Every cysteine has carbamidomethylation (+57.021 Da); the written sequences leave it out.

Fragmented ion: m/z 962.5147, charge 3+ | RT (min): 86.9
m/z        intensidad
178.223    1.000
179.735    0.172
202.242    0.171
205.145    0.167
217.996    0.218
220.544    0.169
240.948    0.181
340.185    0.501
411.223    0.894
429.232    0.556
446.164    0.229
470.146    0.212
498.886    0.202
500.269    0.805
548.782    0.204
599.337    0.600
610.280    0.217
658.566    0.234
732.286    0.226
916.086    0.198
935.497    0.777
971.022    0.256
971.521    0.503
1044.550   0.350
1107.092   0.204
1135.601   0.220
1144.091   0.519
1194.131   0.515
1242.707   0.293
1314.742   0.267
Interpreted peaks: [(1242.71, "y11"), (935.50, "y17 2+"), (971.02, "y18 2+"), (1044.55, "y19 2+"), (1144.09, "y21 2+"), (429.23, "b4"), (500.27, "b5"), (599.34, "b6"), (340.19, "b3-H2O"), (411.22, "b4-H2O"), (971.52, "y18 2+ isotope")]
First choice: [Acetyl]-TLTAAVAQFAPSEDKAANLDTIVDLLR
P(correct): 0.90
Runners-up: none in contention
Formula: C127H209N33O43
Cleavages seen: 7 of 26
Protein's organism: Mycolicibacterium smegmatis
Measured neutral mass: 2884.522 Da
Order not fixed by the main ion series: T1-A4, A7-Q8, P11-A16, A17-R27

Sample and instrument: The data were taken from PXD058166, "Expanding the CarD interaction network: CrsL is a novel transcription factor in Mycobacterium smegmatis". Organism: Mycolicibacterium smegmatis. Recorded for this sample: material: cells; genotype: ApeB-FLAG; treatment: anhydrotetracycline induction; dose: 10 ng/mL anhydrotetracycline; time: stationary phase (24 h); medium: Middlebrook 7H9 with 0.2% glycerol and 0.05% Tween 80; extract: anti-FLAG immunoprecipitation eluate. Digestion of the proteins employed trypsin. Fragmentation by HCD; spectra measured on Orbitrap Fusion Lumos.